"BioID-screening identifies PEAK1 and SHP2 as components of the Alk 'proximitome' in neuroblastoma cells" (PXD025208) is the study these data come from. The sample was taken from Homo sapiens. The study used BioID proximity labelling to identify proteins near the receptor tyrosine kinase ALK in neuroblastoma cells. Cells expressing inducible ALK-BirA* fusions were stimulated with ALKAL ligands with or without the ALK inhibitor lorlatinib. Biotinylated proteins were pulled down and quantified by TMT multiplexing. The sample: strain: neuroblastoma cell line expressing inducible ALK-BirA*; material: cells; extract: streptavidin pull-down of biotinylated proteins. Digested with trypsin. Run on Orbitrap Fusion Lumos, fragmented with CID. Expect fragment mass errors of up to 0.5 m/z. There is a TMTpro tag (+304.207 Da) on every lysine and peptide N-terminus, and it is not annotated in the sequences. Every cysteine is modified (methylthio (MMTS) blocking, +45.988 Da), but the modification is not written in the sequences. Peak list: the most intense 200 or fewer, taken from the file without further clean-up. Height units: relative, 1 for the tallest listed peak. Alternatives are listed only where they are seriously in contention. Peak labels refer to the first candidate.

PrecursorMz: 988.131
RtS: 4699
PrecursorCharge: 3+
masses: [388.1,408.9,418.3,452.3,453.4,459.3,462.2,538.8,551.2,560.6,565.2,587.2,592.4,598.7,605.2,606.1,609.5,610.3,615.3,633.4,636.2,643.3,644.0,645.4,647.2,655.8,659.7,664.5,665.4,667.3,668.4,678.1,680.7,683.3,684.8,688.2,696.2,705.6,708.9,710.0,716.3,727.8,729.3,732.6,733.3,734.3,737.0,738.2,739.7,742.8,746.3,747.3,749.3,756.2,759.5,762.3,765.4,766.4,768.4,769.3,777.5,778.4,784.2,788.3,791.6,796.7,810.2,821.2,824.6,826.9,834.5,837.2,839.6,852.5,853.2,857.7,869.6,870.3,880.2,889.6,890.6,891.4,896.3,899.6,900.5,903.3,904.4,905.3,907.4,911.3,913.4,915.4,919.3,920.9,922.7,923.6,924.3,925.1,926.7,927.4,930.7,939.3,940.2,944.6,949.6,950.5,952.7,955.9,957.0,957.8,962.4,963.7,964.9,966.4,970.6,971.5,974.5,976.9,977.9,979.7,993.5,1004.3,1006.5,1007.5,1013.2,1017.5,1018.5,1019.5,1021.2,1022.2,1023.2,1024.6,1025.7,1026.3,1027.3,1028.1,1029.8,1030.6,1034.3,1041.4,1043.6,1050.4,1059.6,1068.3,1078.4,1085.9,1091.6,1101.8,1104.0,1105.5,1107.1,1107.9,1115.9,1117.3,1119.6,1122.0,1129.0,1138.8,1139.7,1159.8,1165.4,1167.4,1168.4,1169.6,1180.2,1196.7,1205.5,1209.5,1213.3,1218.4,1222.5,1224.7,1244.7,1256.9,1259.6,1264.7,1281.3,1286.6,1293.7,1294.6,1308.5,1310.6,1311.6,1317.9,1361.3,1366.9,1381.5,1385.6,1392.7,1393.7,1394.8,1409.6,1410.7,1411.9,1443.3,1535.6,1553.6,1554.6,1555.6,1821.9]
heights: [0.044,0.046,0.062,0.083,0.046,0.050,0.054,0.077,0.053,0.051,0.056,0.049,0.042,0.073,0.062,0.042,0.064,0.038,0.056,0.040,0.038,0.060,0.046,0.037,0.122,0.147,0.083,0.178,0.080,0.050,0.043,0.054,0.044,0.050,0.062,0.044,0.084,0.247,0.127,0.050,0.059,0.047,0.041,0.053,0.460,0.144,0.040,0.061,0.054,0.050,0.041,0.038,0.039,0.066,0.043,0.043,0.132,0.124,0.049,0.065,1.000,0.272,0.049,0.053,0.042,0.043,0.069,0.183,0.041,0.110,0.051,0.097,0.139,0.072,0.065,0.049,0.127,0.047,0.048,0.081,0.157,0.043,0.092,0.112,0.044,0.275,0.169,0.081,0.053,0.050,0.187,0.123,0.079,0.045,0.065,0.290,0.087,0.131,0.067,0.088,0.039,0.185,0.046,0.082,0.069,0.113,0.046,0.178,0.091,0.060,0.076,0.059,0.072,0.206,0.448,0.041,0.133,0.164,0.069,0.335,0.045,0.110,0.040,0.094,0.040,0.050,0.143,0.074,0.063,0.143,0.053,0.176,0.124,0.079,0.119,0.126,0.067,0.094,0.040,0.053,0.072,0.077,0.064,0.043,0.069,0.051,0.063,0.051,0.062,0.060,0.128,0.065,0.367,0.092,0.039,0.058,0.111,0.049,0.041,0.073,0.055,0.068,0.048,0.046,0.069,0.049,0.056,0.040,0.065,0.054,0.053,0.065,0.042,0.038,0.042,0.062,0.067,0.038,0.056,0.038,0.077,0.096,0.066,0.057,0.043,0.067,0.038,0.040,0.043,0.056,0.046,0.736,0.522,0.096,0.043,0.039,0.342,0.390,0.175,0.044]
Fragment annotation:
| m/z | ion |
|---|---|
| 452.3 | b1 |
| 605.2 | y5 |
| 664.5 | b3 |
| 665.4 | b3 isotope |
| 733.3 | y6 |
| 734.3 | y6 isotope |
| 765.4 | b4 |
| 777.5 | y14^2 |
| 826.9 | y15^2 |
| 852.5 | b5 |
| 903.3 | y8 |
| 904.4 | y8 isotope |
| 913.4 | y17^2 |
| 923.6 | b6 |
| 979.7 | b16^2 |
| 1004.3 | y9 |
| 1024.6 | b7 |
| 1025.7 | b7 isotope |
| 1030.6 | b17^2 |
| 1105.5 | y10 |
| 1115.9 | b19^2 |
| 1310.6 | b10 |
| 1311.6 | b10 isotope |
| 1409.6 | b11 |
| 1410.7 | b11 isotope |
| 1553.6 | y14 |
| 1554.6 | y14 isotope |
Proposed peptides:
- FLVTSATNGDVPCSDTTGIQEDADR	secure
PTMs: only the fixed ones; Elemental formula: C116[13C]7H197N31[15N]2O47S2; Monoisotopic mass: 2961.3657 Da; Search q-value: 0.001; Protein match: Kinase D-interacting substrate of 220 kDa (KIDINS220, Q9ULH0); Species: Homo sapiens; Measured neutral mass: 2961.371 Da; Order not shown by the fragments: L2-V3, G9-D10, P12-D15, G18-I19, E21-R25